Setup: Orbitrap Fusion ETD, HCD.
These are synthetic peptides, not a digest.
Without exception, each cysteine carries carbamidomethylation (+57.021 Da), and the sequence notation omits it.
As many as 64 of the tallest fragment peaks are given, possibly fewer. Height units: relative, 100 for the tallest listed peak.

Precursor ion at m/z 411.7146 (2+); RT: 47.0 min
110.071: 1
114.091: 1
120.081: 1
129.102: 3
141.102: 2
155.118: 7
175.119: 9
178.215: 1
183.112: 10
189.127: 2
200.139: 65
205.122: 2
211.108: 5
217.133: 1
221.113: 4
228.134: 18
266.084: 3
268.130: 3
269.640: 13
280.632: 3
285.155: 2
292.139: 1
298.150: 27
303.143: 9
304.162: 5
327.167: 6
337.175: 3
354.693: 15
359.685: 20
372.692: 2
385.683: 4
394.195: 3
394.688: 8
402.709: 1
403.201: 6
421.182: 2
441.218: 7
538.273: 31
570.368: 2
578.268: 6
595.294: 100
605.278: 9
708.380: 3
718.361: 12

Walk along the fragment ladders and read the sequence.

The precursor at m/z 411.7146 with charge 2+ has a neutral mass of 821.415 Da.

y series, C-terminal residue first, counted from water plus a proton (19.018):
y1 175.119: +156.101 = R
y2 304.162: +129.043 = E
y3 441.218: +137.056 = H
y4 538.273: +97.055 = P
y5 595.294: +57.021 = G
y6 708.380: +113.086 = L/I
From: last y ion; to: whole peptide (MH+); difference: 114.04 = N

b ladder as read from the N-terminus, with a proton (1.007) as the base:
b2 228.134: +227.127 = maybe A + R, or L/I + N, or Q + V; order not shown
b3 285.155: +57.021 = G

The sequence assigned to this spectrum is NLGPHER, and its computed mass is 821.414 Da. These steps cannot tell L from I.

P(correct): 99%
Peak annotations: 110.071: Imm-H, 175.119: y1, 200.139: a2, 211.108: b2-NH3, 228.134: b2, 268.130: b3-NH3, 269.640: y4^2, 285.155: b3, 292.139: int GPH, 298.150: y5^2, 304.162: y2, 354.693: y6^2, 402.709: prec-H2O^2, 403.201: prec-NH3^2, 421.182: int GPHE, 441.218: y3, 538.273: y4, 578.268: y5-NH3, 595.294: y5, 708.380: y6